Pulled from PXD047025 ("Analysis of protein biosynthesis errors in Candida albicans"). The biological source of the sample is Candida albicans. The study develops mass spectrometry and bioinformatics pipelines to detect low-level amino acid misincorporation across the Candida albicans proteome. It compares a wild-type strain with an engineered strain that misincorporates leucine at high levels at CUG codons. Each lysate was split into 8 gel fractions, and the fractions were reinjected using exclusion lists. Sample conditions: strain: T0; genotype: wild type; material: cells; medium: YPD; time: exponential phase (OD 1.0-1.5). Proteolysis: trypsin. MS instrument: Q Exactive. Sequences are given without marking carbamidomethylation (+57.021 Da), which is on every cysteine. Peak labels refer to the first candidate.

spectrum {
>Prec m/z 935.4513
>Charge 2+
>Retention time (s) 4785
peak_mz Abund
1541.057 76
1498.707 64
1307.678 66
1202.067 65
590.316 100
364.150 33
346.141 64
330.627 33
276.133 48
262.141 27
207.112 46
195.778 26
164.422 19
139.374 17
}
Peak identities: 262.141 y2, 590.316 y5, 1307.678 y11, 364.150 b3, 346.141 b3-H2O, 276.133 internal FQ
Interpretation: [Acetyl]-SSFQAQAQNYLSQIDK
Posterior probability: 90%
Other candidates: nothing close
Modifications: acetylation on the N-terminus | Mass error: -1.3 ppm | Share of listed intensity explained: 49% | Cleavages seen: 4 of 15 | Source protein: Protein YOP1 (CAALFM_C208160CA, A0A1D8PI76) | Residues: 2-17 | Organism: Candida albicans